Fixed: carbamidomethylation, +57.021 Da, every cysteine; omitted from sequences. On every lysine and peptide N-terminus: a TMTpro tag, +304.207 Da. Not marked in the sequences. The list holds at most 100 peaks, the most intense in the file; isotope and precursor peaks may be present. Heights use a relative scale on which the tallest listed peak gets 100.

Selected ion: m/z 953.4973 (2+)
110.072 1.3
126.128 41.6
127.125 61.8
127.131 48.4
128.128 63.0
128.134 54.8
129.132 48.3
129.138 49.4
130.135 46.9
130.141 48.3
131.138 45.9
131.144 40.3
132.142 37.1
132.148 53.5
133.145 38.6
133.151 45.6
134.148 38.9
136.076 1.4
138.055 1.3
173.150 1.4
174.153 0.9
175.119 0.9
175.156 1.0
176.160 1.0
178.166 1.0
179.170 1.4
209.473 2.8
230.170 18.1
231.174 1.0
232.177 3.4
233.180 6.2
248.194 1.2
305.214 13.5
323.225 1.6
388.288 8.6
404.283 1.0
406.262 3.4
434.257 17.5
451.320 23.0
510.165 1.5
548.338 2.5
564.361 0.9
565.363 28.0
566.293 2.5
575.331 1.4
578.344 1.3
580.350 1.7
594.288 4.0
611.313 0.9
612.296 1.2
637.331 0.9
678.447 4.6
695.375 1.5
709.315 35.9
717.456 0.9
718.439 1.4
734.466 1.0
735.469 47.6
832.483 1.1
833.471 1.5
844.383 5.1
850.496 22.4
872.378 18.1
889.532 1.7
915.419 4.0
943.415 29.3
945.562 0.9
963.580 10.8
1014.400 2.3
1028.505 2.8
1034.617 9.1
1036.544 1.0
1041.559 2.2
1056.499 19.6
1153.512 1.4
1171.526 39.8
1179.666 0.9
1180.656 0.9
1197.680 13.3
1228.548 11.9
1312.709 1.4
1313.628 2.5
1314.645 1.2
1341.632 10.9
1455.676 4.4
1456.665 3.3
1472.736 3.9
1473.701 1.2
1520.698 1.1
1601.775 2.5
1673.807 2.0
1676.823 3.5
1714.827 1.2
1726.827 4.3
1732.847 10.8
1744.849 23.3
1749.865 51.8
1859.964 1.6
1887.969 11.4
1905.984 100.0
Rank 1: ECDYAIDGINK
Est. probability: 99%
Elemental formula: C70[13C]14H134N16[15N]4O27S
Theoretical neutral mass: 1904.9799 Da
Error: +0.1 ppm
Intensity explained: 87%
Cleavages seen: 10 of 10
Protein: Talin-2 isoform X1 (TLN2, A0A9F2NHH7)
Position in protein: 1662-1672
Measured neutral mass: 1904.980 Da
Fragment assignments: reporter = 126.128, reporter = 127.125, reporter = 127.131, reporter = 128.128, reporter = 128.134, reporter = 129.132, reporter = 129.138, reporter = 130.135, reporter = 130.141, reporter = 131.138, reporter = 131.144, reporter = 132.142, reporter = 132.148, reporter = 133.145, reporter = 133.151, reporter = 134.148, imm. Y = 136.076, intact tag = 305.214, a1 = 406.262, b1 = 434.257, y1 = 451.320, internal CDYA = 510.165, y2-NH3 = 548.338, y2 = 565.363, a2 = 566.293, b2 = 594.288, y3 = 678.447, b3 = 709.315, y4-H2O = 717.456, y4-NH3 = 718.439, y4 = 735.469, y5-H2O = 832.483, y5-NH3 = 833.471, a4 = 844.383, y5 = 850.496, b4 = 872.378, a5 = 915.419, b5 = 943.415, y6-H2O = 945.562, y6 = 963.580, a6 = 1028.505, y7 = 1034.617, b6 = 1056.499, b7-H2O = 1153.512, b7 = 1171.526, y8-H2O = 1179.666, y8-NH3 = 1180.656, y8 = 1197.680, b8 = 1228.548, y9 = 1312.709, b9 = 1341.632, b10 = 1455.676, y10 = 1472.736, precursor = 1905.984

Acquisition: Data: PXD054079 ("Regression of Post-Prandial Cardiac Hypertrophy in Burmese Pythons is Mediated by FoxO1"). Species sampled: Python bivittatus. The sample: material: heart ventricle tissue; mixed: pooled feeding timepoints (TMT multiplex). Protein digestion was performed with trypsin. MS instrument: Q Exactive HF-X. Fragment peaks have been charge-reduced to 1+ wherever their charge could be determined.